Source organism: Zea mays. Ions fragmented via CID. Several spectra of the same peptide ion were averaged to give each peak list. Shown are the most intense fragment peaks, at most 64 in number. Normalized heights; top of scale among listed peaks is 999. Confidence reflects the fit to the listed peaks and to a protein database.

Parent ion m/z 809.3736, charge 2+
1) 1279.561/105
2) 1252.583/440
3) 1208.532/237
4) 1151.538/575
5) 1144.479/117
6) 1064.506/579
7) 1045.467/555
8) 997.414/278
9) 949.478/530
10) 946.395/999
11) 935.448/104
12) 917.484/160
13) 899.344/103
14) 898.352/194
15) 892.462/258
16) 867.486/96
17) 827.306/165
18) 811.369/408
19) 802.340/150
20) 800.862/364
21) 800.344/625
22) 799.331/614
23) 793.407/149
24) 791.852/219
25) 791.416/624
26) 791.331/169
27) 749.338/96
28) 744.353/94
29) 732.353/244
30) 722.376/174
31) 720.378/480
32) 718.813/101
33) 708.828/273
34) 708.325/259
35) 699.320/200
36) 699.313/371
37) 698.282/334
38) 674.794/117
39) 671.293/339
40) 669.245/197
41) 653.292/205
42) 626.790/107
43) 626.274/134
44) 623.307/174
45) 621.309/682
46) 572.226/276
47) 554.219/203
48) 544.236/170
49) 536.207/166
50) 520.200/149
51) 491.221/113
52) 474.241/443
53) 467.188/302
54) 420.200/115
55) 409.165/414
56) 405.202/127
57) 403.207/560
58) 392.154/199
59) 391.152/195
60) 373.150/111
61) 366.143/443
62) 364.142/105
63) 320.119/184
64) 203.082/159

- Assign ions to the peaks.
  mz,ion
203.082,b2
366.143,b3
403.207,y3
467.188,b4
474.241,y4
536.207,b5-H2O
554.219,b5
621.309,y5
626.790,y12(2+)
669.245,b6
699.320,y13-H2O(2+)
708.325,y13(2+)
708.828,y13(2+) isotope
720.378,y6
791.416,y7
827.306,b8
892.462,y8
898.352,b9
899.344,b9 isotope
949.478,y9
997.414,b10
1064.506,y10
1144.479,b11
1151.538,y11
1252.583,y12

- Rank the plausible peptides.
  * MAYTSDGTAVFAPMR: 0.99

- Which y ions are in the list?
  y3, y4, y5, y6, y7, y8, y9, y10, y11, y12 and y13.

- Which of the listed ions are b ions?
  b2, b3, b4, b5, b6, b8, b9, b10 and b11.